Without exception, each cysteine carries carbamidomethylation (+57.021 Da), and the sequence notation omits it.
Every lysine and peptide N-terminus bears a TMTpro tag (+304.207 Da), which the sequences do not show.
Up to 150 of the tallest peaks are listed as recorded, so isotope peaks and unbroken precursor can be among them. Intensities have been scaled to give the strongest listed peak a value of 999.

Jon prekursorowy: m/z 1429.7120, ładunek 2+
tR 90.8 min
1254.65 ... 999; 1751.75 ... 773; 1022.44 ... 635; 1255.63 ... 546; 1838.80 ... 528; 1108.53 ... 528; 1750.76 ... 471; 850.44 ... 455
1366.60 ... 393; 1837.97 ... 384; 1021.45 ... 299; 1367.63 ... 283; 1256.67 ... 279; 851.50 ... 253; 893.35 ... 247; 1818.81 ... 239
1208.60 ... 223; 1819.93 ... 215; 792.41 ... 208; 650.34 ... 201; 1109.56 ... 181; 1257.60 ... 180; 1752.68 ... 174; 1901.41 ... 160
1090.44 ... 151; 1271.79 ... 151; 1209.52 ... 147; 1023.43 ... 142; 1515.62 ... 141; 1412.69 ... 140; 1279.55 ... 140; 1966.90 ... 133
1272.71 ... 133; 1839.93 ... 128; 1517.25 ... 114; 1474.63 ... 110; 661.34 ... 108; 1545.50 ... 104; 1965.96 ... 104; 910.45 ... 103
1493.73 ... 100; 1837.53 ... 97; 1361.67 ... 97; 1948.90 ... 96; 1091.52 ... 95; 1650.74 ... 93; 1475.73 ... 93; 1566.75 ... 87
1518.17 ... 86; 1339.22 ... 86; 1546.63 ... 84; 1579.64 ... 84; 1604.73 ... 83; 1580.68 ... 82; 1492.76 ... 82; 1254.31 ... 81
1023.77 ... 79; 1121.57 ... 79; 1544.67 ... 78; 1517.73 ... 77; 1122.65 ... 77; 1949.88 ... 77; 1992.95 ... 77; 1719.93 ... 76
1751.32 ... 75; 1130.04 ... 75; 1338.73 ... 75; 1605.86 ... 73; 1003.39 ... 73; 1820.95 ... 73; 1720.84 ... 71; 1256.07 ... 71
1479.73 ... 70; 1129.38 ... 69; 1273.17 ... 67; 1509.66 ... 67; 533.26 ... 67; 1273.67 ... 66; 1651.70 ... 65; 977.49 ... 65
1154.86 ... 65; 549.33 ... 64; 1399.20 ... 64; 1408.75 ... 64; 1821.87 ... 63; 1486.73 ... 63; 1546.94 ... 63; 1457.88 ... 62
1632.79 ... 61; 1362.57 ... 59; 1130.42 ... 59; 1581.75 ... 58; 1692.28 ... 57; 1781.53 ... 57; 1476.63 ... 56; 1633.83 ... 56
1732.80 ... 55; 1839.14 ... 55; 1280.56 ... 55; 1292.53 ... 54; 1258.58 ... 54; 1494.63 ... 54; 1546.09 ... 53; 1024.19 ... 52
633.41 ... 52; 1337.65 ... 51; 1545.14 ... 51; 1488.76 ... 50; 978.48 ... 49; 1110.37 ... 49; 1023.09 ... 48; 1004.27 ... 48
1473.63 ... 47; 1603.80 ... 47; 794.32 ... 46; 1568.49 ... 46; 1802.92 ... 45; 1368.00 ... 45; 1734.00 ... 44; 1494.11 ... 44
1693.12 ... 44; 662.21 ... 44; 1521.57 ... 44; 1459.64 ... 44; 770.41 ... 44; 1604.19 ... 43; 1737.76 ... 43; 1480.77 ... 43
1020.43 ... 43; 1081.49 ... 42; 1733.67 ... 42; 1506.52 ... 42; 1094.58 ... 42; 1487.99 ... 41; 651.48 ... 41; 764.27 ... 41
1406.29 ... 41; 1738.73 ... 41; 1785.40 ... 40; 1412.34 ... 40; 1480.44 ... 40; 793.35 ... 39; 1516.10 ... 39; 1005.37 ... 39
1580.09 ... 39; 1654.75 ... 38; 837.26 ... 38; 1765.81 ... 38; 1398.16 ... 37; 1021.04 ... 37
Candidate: DIQMTQSPSSLSASVGDTVTITCR
Posterior probability: 99%
Modified residues: only the fixed ones | Theoretical neutral mass: 2857.4122 Da | Bond coverage: 16 of 23 | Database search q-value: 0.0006 | Measured neutral mass: 2857.409 Da
Fragment ions:
- 533.26: b2
- 549.33: y4
- 650.34: y5
- 651.48: y5 isotope
- 661.34: b3
- 662.21: b3 isotope
- 792.41: b4
- 793.35: b4 isotope
- 850.44: y7
- 851.50: y7 isotope
- 893.35: b5
- 910.45: y18-H2O^2
- 1003.39: b6-H2O
- 1004.27: b6-H2O isotope
- 1021.45: b6
- 1022.44: y9
- 1090.44: b7-H2O or y21-H2O^2
- 1108.53: b7
- 1109.56: b7 isotope
- 1121.57: y10
- 1208.60: y11
- 1209.52: y11 isotope
- 1279.55: y12
- 1280.56: y12 isotope
- 1292.53: b9
- 1361.67: b10-H2O
- 1366.60: y13
- 1367.63: y13 isotope
- 1474.63: b11-H2O
- 1479.73: y14
- 1492.76: b11
- 1566.75: y15
- 1579.64: b12
- 1632.79: b13-H2O
- 1650.74: b13
- 1651.70: b13 isotope
- 1732.80: y17-H2O
- 1733.67: y17-H2O isotope
- 1737.76: b14
- 1738.73: b14 isotope
- 1750.76: y17
- 1818.81: b15-H2O
- 1819.93: b15-H2O isotope
- 1837.97: y18
- 1838.80: y18 isotope
- 1948.90: y19-NH3
- 1949.88: y19-NH3 isotope
- 1965.96: y19
- 1966.90: y19 isotope

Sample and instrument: Organism of origin: Macaca mulatta. Sample conditions: run type: fraction series; material: seminal fluid; mixed conditions: pre-THC, moderate THC, heavy THC and post-discontinuation samples plus pooled reference. Cleaved with trypsin. The instrument used was Orbitrap Fusion. The fragment scans are low resolution (about ±0.5 m/z).